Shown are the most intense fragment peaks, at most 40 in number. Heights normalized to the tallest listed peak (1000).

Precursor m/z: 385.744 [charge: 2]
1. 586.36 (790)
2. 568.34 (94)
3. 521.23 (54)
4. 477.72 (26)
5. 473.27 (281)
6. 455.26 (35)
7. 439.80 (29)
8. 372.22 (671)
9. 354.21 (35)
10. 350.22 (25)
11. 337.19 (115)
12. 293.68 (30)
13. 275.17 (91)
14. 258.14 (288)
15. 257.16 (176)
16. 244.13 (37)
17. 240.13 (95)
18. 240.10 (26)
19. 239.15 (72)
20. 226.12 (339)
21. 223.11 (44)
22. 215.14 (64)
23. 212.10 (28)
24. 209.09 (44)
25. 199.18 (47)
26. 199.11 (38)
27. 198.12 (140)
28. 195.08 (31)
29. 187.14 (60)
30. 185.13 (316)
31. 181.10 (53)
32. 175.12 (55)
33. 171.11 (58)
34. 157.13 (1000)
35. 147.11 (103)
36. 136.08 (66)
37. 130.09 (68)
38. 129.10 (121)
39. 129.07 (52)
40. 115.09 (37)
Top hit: AIITPQK
Certainty: 0.99
Close rivals: none
PTMs: none | Elemental formula: C35H63N9O10 | Monoisotopic mass: 769.4698 Da | Matched intensity: 85% | Bonds covered: 6 of 6 | Taxon: Mytilus galloprovincialis | Residues the ladder does not order: none
Peak identities:
129.10,y1-H2O
130.09,y1-NH3
147.11,y1
157.13,a2
171.11,TP-CO internal
181.10,TP-H2O internal
185.13,b2
187.14,IT-CO internal
198.12,PQ-CO internal
199.11,TP internal
215.14,IT internal
226.12,PQ internal
257.16,y2-H2O
258.14,y2-NH3
275.17,y2
293.68,y5++
350.22,y6++
354.21,y3-H2O
372.22,y3
455.26,y4-H2O
473.27,y4
568.34,y5-H2O
586.36,y5

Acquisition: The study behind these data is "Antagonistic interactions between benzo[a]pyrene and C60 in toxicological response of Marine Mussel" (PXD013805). Source species: Mytilus galloprovincialis. Sample conditions: material: digestive gland. Protease: trypsin. Acquired on LTQ Orbitrap Velos.